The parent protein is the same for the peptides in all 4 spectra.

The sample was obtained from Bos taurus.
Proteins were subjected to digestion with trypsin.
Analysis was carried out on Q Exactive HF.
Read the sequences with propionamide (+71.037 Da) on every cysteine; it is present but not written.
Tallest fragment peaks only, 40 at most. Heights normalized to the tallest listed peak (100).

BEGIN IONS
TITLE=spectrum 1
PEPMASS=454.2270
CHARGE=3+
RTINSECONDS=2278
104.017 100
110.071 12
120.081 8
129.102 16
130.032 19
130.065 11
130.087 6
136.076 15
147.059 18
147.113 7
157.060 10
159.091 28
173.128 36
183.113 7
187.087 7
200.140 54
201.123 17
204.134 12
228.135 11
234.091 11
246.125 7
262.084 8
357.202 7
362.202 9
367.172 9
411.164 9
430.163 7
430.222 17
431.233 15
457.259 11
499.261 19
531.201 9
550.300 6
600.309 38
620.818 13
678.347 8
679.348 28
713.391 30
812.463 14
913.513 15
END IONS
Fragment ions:
* 110.071 = immonium H
* 129.102 = y1-H2O
* 130.087 = y1-NH3
* 147.059 = a1
* 147.113 = y1
* 159.091 = immonium W
* 234.091 = a2
* 262.084 = b2
* 357.202 = y6++
* 362.202 = y3
* 367.172 = internal-THQ
* 430.163 = b3-H2O
* 457.259 = y8++
* 499.261 = y4
* 531.201 = b4-H2O
* 550.300 = y9++
* 600.309 = y5
* 713.391 = y6
* 812.463 = y7
* 913.513 = y8
Proposed peptide: CSWTVITHQSK
Estimated confidence: near certain, 99%

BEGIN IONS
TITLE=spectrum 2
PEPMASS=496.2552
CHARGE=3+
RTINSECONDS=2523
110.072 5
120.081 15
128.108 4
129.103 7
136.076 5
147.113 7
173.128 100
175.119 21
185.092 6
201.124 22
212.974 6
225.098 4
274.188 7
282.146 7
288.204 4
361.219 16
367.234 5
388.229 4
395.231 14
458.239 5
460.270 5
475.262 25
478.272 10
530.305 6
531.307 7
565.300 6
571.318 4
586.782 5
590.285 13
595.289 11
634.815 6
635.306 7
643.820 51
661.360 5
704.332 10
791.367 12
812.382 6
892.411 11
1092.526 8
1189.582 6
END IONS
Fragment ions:
* 173.128 = a2
* 175.119 = y1
* 185.092 = internal-PS
* 201.124 = b2
* 274.188 = y2
* 282.146 = internal-PPS
* 361.219 = y3
* 367.234 = a4
* 395.231 = b4
* 458.239 = y4-NH3
* 475.262 = y4
* 586.782 = y11-NH3++
* 590.285 = y5
* 595.289 = y11++
* 634.815 = y12-H2O++
* 635.306 = y12-NH3++
* 643.820 = y12++
* 704.332 = y6
* 791.367 = y7
* 892.411 = y8
* 1092.526 = y10
* 1189.582 = y11
Proposed peptide: SIPPSLTSNDNSVR
Estimated confidence: near certain, 99%

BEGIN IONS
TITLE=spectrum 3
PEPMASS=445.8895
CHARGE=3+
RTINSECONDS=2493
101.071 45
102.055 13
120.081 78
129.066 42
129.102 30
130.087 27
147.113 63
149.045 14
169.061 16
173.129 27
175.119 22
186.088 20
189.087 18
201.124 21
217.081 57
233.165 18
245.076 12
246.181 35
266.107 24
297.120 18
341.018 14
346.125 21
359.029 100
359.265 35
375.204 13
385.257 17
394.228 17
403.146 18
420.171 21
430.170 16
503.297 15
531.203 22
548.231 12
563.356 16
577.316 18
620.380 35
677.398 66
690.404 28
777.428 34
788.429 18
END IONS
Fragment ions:
* 101.071 = immonium Q
* 102.055 = immonium E
* 120.081 = immonium F
* 129.102 = y1-H2O
* 130.087 = y1-NH3
* 147.113 = y1
* 186.088 = internal-GQ
* 189.087 = a2
* 217.081 = b2
* 245.076 = internal-DE
* 246.181 = y2
* 346.125 = b3
* 359.265 = y3
* 375.204 = internal-GGFL
* 403.146 = b4
* 531.203 = b5
* 563.356 = y5
* 620.380 = y6
* 677.398 = y7
* 788.429 = y8-NH3
Proposed peptide: TDEGQQGGGFLVK
Estimated confidence: near certain, 99%

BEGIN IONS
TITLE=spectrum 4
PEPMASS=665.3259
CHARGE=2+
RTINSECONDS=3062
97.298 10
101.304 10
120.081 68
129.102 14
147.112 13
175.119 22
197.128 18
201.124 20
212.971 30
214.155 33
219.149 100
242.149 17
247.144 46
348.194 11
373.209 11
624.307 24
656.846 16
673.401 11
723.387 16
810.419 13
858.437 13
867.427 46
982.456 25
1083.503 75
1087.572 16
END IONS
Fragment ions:
* 120.081 = immonium F
* 175.119 = y1
* 201.124 = internal-VT
* 219.149 = a2
* 247.144 = b2
* 348.194 = b3
* 624.307 = y6
* 723.387 = y7
* 810.419 = y8
* 867.427 = y9
* 982.456 = y10
* 1083.503 = y11
Proposed peptide: FVTDGSVSASGFR
Estimated confidence: near certain, 99%

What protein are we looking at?
Cubilin (CUBN, F1MKV7).